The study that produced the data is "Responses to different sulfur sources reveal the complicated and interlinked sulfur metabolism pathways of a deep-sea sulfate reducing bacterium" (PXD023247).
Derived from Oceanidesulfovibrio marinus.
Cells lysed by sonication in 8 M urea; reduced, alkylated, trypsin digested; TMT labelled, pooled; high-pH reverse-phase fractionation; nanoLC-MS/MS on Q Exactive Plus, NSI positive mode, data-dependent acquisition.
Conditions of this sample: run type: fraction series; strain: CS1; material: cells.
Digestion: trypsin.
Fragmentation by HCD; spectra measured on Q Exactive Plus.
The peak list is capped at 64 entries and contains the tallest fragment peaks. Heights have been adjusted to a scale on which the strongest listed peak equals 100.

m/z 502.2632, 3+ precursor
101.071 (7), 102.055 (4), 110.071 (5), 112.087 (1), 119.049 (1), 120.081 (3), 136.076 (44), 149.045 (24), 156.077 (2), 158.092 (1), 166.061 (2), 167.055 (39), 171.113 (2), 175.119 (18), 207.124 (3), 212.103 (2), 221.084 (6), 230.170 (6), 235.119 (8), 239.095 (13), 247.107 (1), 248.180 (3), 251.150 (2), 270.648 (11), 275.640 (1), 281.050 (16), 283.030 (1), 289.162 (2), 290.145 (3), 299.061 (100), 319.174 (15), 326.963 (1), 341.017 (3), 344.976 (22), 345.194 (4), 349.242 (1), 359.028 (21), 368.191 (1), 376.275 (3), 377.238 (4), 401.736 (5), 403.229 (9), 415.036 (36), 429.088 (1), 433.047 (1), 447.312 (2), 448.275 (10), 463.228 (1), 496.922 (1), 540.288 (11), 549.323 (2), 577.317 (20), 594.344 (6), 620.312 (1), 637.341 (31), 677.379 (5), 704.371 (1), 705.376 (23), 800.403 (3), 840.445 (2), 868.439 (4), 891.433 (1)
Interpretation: (tmt)-FAEQYPHLDR (near certain, 99%)
Modified residues: a TMT 6/10/11-plex tag on the N-terminus; Chemical formula: C66[13C]4H102N17[15N]O19; Theoretical neutral mass: 1503.7673 Da; Precursor error: +0.3 ppm; Share of listed intensity explained: 42%; Backbone bonds with an ion: 9 of 9; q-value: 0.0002; Observed mass: 1503.768 Da; Order not shown by the fragments: none
Ions assigned:
101.071 7 imm(Q)
102.055 4 imm(E)
110.071 5 imm(H)
112.087 1 imm(R-NH3)
119.049 1 ?
120.081 3 imm(F)
136.076 44 imm(Y)
149.045 24 ?
156.077 2 ?
158.092 1 y1-NH3
166.061 2 ?
167.055 39 ?
171.113 2 ?
175.119 18 y1
207.124 3 ?
212.103 2 ?
221.084 6 ?
230.170 6 intact tag
235.119 8 ?
239.095 13 ?
247.107 1 ?
248.180 3 ?
251.150 2 ?
270.648 11 y4++
275.640 1 ?
281.050 16 ?
283.030 1 ?
289.162 2 ?
290.145 3 y2
299.061 100 ?
319.174 15 y5++
326.963 1 ?
341.017 3 ?
344.976 22 ?
345.194 4 ?
349.242 1 a1
359.028 21 ?
368.191 1 ?
376.275 3 ?
377.238 4 b1
401.736 5 ?
403.229 9 y3
415.036 36 ?
429.088 1 ?
433.047 1 ?
447.312 2 ?
448.275 10 b2
463.228 1 int PHLD
496.922 1 ?
540.288 11 y4
549.323 2 a3
577.317 20 b3
594.344 6 ?
620.312 1 y5-NH3
637.341 31 y5
677.379 5 a4
704.371 1 ?
705.376 23 b4
800.403 3 y6
840.445 2 a5
868.439 4 b5
891.433 1 ?